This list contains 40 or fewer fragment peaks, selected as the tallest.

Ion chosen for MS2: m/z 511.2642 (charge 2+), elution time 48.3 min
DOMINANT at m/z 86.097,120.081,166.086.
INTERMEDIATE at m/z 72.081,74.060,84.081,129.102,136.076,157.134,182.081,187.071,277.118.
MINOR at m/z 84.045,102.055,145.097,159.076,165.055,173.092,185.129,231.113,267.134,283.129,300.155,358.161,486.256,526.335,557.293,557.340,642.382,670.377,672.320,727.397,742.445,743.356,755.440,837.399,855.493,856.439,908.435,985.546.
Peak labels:
ion	m/z
Imm-E-H2O	84.045
Imm-K-NH3	84.081
Imm-L/I	86.097
Imm-E	102.055
Imm-F	120.081
a2	157.134
internal GE-CO	159.076
y1	166.086
b2	185.129
internal GE	187.071
y2-H2O	277.118
internal EIG	300.155
internal DEI	358.161
internal KDEI	486.256
b5	557.293
a6	642.382
b6	670.377
b7	727.397
y7	837.399
b8	856.439
y8	908.435
Best match: IAKDEIGEF
Conf.: confident, 99%
Mods: none | Theoretical neutral mass: 1020.5128 Da | Share of listed intensity explained: 66% | Backbone bonds with an ion: 6 of 8 | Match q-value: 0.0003 | From protein: Nuclear pore complex protein Nup107 (NUP107, P57740) | Protein positions: 276-284 | Taxon: Homo sapiens | Precursor neutral mass: 1020.514 Da | Residues whose order the peaks leave open: K3-E5

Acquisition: The study covers Homo sapiens and Human immunodeficiency virus 1. Recorded for this sample: strain: CD4.221-C*12:02; material: B lymphoblastoid cells; treatment: HIV-1 NL4-3 PolV472A infection; genotype: virus Pol V472A mutant; time: 3 days post infection; extract: HLA class I peptides (W6/32 immunoprecipitation); fraction: even fraction pool. The spectra come from peptides that were not subjected to protease digestion. Note that the instrument was Q Exactive HF.